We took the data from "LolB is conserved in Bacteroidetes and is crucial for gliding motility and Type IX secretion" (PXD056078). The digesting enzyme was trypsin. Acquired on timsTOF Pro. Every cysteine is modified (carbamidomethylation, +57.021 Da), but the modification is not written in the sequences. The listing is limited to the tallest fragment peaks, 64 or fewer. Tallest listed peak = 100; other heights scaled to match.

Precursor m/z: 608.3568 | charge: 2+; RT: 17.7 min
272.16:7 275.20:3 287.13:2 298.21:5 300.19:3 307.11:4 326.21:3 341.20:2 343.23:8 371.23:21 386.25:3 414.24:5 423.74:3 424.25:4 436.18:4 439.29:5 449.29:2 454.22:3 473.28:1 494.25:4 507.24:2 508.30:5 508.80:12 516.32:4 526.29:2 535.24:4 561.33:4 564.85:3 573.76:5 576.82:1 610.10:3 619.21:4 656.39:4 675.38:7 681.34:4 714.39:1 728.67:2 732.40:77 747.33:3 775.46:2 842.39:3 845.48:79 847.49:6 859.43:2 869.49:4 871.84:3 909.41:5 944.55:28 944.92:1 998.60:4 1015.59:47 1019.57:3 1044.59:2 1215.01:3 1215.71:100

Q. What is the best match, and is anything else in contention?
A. SIAVIGNNATKK
Confidence: 99%

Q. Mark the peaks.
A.
561.33	y5
675.38	y6
732.40	y7
845.48	y8
944.55	y9
1015.59	y10
508.30	y10^2
272.16	b3
371.23	b4
714.39	y7-H2O
343.23	a4
1215.71	prec

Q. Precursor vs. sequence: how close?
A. m/z (calc) = 608.3564; error = +0.6 ppm.